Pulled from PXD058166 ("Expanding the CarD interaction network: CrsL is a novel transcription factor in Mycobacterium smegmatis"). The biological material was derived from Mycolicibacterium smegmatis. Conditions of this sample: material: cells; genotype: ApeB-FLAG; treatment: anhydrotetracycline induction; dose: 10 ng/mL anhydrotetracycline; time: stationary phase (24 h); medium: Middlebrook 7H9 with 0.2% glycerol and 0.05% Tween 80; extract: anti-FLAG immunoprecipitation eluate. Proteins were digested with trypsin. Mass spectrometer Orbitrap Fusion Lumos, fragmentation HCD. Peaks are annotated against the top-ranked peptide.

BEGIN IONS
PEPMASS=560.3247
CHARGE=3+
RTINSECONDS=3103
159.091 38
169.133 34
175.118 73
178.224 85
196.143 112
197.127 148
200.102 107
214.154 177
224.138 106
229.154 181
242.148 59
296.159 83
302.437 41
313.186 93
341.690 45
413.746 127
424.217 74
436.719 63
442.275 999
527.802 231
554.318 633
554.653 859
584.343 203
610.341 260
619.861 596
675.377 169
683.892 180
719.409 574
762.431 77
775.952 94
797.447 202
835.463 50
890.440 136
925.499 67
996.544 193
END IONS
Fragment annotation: 175.118 [y1] | 442.275 [y4] | 413.746 [y7++] | 527.802 [y9++] | 584.343 [y10++] | 619.861 [y11++] | 683.892 [y12++] | 719.409 [y13++] | 775.952 [y14++] | 242.148 [b2] | 313.186 [b3] | 675.377 [y12-NH3++] | 224.138 [b2-H2O] | 296.159 [b3-NH3] | 424.217 [b4-NH3] | 835.463 [b8-H2O] | 610.341 [b11-H2O++] | 214.154 [a2] | 554.318 [precursor-H2O+++] | 200.102 [AQ internal] | 554.653 [precursor-H2O+++ iso1]
Sequences that fit:
1. QLAQAILDRLDPAVR (99%)
Chemical formula: C73H127N23O22 | Precursor error: -0.2 ppm | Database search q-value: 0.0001 | Protein match: Uncharacterized protein (MSMEG_4249, A0R038) | Species: Mycolicibacterium smegmatis | Stretches of unproven order: L7-D8, R9-D11, P12-V14